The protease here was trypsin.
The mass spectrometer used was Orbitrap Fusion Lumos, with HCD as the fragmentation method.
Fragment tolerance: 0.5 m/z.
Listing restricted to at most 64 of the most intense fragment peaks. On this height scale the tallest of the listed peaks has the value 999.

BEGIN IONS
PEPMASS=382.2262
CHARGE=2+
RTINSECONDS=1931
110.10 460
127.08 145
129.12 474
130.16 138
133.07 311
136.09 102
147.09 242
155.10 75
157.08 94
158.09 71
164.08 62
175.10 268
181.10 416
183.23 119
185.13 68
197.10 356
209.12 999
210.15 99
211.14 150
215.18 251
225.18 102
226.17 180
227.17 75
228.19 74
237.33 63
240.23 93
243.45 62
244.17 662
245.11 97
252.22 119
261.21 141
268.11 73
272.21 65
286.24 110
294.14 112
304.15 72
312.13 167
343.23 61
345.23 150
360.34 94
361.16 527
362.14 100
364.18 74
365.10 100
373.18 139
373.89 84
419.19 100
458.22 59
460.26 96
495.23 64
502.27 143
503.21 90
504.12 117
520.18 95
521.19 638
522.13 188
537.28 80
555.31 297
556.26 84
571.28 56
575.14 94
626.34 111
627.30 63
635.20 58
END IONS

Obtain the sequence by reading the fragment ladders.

The precursor is at m/z 382.2262, its charge is 2+, and its neutral mass is 762.438 Da.

y fragments, read from the C-terminus, starting with one water and one proton (19.018):
y1 147.09: +128.07 = K/Q
y2 244.17: +97.08 = P
y3 345.23: +101.06 = T
y4 458.22: +112.99 = L/I
y5 555.31: +97.09 = P
y6 626.34: +71.03 = A
From: last y ion; to: whole peptide (MH+); difference: 137.11 = H

b-ion series, N-terminus onward, starting at 1.007 (a proton):
b2 209.12: +208.11 = a gap (could be A + H, in either order)
b4 419.19: +210.07 = a gap (could be L/I + P, in either order)
From the last b ion up to MH+ less water: 326.24 = perhaps Y + Y

The match is HAPLTPK (calculated mass 762.439 Da). The mass differences alone cannot distinguish L from I or K from Q.

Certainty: very high
Ions assigned:
147.09  y1
244.17  y2
345.23  y3
458.22  y4
555.31  y5
626.34  y6
209.12  b2
419.19  b4
129.12  y1-H2O
226.17  y2-H2O
502.27  b5-H2O
181.10  a2
373.18  precursor-H2O^2+
556.26  y5 M+1